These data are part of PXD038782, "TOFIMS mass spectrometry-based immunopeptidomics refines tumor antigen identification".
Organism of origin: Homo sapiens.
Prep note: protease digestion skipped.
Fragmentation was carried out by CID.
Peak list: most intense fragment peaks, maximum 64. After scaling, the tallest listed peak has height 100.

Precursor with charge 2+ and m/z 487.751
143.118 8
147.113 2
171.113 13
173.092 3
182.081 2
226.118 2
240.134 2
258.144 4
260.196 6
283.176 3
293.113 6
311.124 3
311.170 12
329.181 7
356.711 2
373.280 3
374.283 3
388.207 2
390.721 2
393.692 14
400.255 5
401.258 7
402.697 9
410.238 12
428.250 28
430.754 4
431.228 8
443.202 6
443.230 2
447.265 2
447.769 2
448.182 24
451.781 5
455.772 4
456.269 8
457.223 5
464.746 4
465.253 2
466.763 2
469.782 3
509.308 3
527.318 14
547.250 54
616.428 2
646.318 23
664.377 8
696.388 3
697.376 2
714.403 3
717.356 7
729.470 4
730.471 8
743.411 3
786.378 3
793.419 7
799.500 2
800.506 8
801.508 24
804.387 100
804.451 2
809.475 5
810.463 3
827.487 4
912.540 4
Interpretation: AVSAVVHEY
Estimated confidence: confident
Elemental formula: C44H67N11O14
Theoretical neutral mass: 973.4869 Da
Matched intensity: 69%
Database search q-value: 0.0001
Measured neutral mass: 973.487 Da
Ion assignments:
m/z 804.39: y7
m/z 547.25: y4
m/z 428.25: b5
m/z 448.18: y3
m/z 646.32: y5
m/z 393.69: y7-H2O 2+
m/z 527.32: b6
m/z 171.11: b2
m/z 311.17: b4-H2O
m/z 410.24: b5-H2O
m/z 402.70: y7 2+
m/z 664.38: b7
m/z 143.12: a2
m/z 717.36: y6
m/z 329.18: b4
m/z 793.42: b8
m/z 293.11: y2-H2O
m/z 400.26: a5
m/z 258.14: b3
m/z 509.31: b6-H2O
m/z 311.12: y2
m/z 786.38: y7-H2O
m/z 240.13: b3-H2O
m/z 388.21: b8-H2O 2+
m/z 182.08: y1
m/z 443.23: y8-H2O 2+